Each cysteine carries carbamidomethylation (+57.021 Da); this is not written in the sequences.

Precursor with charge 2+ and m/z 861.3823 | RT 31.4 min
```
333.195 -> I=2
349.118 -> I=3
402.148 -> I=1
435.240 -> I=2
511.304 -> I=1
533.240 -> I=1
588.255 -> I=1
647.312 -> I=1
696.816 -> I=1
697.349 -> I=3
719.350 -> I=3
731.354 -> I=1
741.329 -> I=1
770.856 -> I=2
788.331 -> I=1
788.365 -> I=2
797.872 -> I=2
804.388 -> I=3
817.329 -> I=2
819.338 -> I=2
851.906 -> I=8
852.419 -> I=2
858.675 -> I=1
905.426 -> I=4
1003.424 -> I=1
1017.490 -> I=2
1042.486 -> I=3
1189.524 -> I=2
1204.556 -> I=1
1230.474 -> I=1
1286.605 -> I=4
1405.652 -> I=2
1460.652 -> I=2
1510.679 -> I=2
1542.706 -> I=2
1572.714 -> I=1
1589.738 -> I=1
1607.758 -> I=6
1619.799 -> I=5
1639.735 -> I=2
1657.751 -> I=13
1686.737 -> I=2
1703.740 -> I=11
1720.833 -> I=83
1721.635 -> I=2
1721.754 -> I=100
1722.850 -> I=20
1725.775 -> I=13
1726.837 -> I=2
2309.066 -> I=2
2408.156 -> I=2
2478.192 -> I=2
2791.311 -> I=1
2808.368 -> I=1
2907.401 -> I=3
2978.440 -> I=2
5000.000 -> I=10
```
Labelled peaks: 333.195 [y2+], 349.118 [b3+], 402.148 [b4-H2O+], 533.240 [b5+], 719.350 [y6+], 788.331 [b13++], 817.329 [b7+], 905.426 [y7+], 1003.424 [b8+], 1042.486 [y8+], 1189.524 [y9+], 1721.754 [precursor+]
Peptide candidates:
* CTSAIM(ox)HWGNSQWK (0.90)
Mods: oxidation on M6
Molecular formula: C74H108N22O22S2
Mass error: +2.9 ppm
Matched intensity: 35%
Bond coverage: 7 of 13
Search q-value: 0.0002
Neutral mass: 1720.750 Da
Stretches of unproven order: C1-S3, A4-I5, G9-Q12

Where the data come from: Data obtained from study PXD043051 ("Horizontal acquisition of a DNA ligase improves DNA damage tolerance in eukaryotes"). The sample was prepared from Adineta vaga. Conditions of this sample: material: whole animal soluble protein extract. The protease here was trypsin. What were the spectra measured on? timsTOF Pro.